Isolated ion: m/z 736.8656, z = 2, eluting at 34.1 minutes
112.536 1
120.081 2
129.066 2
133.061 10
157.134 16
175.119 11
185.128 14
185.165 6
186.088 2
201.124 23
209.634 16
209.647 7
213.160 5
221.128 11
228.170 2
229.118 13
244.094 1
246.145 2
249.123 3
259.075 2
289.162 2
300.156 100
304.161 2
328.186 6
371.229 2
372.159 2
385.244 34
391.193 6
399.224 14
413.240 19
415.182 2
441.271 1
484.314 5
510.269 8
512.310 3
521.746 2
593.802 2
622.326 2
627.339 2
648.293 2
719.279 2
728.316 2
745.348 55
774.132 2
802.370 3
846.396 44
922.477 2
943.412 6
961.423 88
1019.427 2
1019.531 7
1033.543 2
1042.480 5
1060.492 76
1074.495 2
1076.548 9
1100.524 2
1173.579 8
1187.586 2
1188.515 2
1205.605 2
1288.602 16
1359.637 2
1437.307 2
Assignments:
175.119 y1
304.161 y2
391.193 y3
648.293 y5
745.348 y6
846.396 y7
961.423 y8
1060.492 y9
1173.579 y10
1288.602 y11
1359.637 y12
185.128 b2
300.156 b3
413.240 b4
512.310 b5
627.339 b6
728.316 y6-NH3
943.412 y8-H2O
1042.480 y9-H2O
521.746 y9-H2O(2+)
157.134 a2
385.244 a4
484.314 a5
185.165 int. IV-CO
201.124 int. DI-CO
213.160 int. IV
229.118 int. DI
328.186 int. DIV
399.224 int. ADIV
Assignment: LADIVDTPQESER
Conf.: near certain, 99%
Runners-up: none
Modified residues: none; Molecular formula: C61H101N17O25; Calculated monoisotopic mass: 1471.7155 Da; Matched intensity: 83%; Bonds covered: 11 of 12; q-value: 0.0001; From protein: HlyB family (hlyB, P74176); Location: 742-754; Species: Synechocystis sp.; Measured neutral mass: 1471.717 Da; Order not fixed by the main ion series: Q9-E10

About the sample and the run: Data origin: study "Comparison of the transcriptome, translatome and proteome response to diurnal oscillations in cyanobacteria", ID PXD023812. Source species: Synechocystis sp. PCC 6803 substr. GT-I. The sample: strain: PCC 6803 substrain GT-I; material: cells; medium: BG-11; setting: turbidostat photobioreactor, artificial day-night light regime, 7% CO2. The proteins had been digested by trypsin. Tandem mass spectra were obtained on Q Exactive HF by means of HCD fragmentation.